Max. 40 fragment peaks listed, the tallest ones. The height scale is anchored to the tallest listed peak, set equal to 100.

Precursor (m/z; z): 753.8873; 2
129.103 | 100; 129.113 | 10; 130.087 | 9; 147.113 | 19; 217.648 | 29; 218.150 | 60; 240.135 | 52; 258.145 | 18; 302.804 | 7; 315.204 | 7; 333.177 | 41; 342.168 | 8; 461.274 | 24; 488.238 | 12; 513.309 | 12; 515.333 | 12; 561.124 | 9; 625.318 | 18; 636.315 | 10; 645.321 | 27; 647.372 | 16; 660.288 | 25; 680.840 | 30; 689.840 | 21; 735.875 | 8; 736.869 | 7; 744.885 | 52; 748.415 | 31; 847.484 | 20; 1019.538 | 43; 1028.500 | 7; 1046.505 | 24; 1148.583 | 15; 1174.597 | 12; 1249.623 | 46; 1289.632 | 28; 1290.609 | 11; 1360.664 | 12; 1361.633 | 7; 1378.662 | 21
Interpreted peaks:
129.103 y1-H2O
130.087 y1-NH3
147.113 y1
218.150 y2
240.135 b2-H2O
258.145 b2
315.204 internal-SVK
333.177 y3
342.168 b3-NH3
461.274 y4
488.238 b4
625.318 y12²⁺
636.315 b12-H2O²⁺
645.321 b12²⁺
647.372 y6
660.288 b6
680.840 b13²⁺
689.840 y13²⁺
744.885 precursor-H2O²⁺
748.415 y7
847.484 y8
1019.538 y10
1028.500 b10-H2O
1046.505 b10
1148.583 y11
1174.597 b11
1249.623 y12
1289.632 b12
1360.664 b13
1361.633 y13-NH3
1378.662 y13
Peptide: KETEGDVTSVKDAK
How sure: 99%
Share of listed intensity explained: 89% | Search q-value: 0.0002 | Measured neutral mass: 1505.760 Da

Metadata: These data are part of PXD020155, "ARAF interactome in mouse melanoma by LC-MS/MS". The sample under study is from Mus musculus. Sample details: strain: NRAS-mutated mouse melanoma cells; material: cultured melanoma cells; medium: HAM F-12 with 10% fetal bovine serum; extract: anti-ARAF immunoprecipitation, on-bead tryptic digest. Digestion: trypsin. Note that the data were acquired on Q Exactive HF-X with HCD fragmentation.